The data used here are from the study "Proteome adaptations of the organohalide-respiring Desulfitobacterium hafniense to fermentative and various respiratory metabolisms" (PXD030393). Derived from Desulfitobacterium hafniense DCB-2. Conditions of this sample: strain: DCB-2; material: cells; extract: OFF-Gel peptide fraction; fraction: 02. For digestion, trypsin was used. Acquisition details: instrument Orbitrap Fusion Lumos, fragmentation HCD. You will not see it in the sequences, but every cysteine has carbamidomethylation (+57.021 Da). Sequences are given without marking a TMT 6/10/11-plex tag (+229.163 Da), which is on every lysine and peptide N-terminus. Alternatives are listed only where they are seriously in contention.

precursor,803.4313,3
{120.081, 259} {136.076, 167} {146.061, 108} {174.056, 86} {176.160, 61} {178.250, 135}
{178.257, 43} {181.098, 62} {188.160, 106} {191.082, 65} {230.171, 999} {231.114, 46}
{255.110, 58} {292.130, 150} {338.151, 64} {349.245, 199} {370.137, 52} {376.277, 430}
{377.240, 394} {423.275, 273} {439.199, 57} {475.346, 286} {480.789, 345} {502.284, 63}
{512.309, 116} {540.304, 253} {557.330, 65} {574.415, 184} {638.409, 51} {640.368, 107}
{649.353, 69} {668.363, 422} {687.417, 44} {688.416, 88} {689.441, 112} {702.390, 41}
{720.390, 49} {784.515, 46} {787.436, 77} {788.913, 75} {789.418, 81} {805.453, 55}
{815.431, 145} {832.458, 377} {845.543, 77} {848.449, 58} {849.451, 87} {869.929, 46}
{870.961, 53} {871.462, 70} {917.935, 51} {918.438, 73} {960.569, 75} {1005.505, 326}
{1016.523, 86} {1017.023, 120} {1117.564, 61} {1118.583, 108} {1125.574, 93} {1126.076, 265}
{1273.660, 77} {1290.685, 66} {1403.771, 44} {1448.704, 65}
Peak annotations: 376.28: y1 +K | 475.35: y2 +V | 574.42: y3 +V | 689.44: y4 +D | 845.54: y5 +R | 423.28: y5²⁺ | 960.57: y6 +D | 480.79: y6²⁺ | 1290.69: y9 +NTD | 1403.77: y10 +I | 702.39: y10²⁺ | 870.96: y12²⁺ +FW[Trp->Kynurenin] | 1016.52: y14²⁺ +YQ | 377.24: b1 +F | 540.30: b2 +Y | 668.36: b3 +Q | 815.43: b4 +F | 1005.51: b5 +W[Trp->Kynurenin] | 1118.58: b6 +I | 1448.70: b9 +NTD | 917.94: b12²⁺ +DRD | 1273.66: y9-NH3 | 788.91: y11-NH3²⁺ | 349.25: a1 | 512.31: a2 | 640.37: a3 | 787.44: a4 | 292.13: internal YQ | 338.15: internal FW[Trp->Kynurenin] | 439.20: internal YQF | 120.08: imm(F) | 136.08: imm(Y) | 230.17: tag ion | 789.42: y11-NH3²⁺ isotope | 871.46: y12²⁺ isotope | 918.44: b12²⁺ isotope | 1017.02: y14²⁺ isotope
Top candidate: FYQFW[Trp->Kynurenin]INTDDRDVVK (probable, 90%)
Mods: oxidation to kynurenine on W5 | Mass error: +5.9 ppm | Share of listed intensity explained: 74% | Bond coverage: 12 of 14 | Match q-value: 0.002 | Source protein: Tyrosine--tRNA ligase (tyrS, B8G0N6) | Residues: 252-266 | Species: Desulfitobacterium hafniense